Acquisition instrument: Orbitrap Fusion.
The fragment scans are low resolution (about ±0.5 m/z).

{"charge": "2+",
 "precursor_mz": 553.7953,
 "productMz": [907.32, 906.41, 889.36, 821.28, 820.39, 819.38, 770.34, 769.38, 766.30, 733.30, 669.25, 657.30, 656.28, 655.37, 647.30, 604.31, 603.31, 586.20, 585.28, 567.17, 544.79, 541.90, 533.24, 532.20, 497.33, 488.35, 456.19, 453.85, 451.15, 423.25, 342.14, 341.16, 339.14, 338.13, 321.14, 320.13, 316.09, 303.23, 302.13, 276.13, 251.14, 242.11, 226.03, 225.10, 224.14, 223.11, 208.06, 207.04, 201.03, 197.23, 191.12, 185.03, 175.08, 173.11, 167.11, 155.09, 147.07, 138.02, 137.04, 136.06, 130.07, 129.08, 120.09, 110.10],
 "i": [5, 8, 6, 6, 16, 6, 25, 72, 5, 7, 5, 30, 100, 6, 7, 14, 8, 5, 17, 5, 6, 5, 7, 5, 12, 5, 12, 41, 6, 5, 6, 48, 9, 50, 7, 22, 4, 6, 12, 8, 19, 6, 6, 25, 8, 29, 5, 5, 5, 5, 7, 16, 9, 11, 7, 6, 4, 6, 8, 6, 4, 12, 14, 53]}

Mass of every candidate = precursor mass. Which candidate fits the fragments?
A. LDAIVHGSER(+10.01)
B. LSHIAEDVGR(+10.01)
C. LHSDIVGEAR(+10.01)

The answer is B. Matched b and y ions by option: 2 for A, 14 for B and 5 for C.

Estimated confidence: 99%
Ions assigned: 185.03 is y1 | 242.11 is y2 | 341.16 is y3 | 456.19 is y4 | 585.28 is y5 | 656.28 is y6 | 769.38 is y7 | 906.41 is y8 | 453.85 is y8++ | 497.33 is y9++ | 201.03 is b2 | 338.13 is b3 | 451.15 is b4 | 766.30 is b7 | 167.11 is y1-H2O | 225.10 is y2-NH3 | 567.17 is y5-H2O | 889.36 is y8-NH3 | 320.13 is b3-H2O | 173.11 is a2 | 423.25 is a4 | 544.79 is p-H2O++ | 110.10 is immonium H | 586.20 is y5 M+1 | 657.30 is y6 M+1 | 770.34 is y7 M+1 | 907.32 is y8 M+1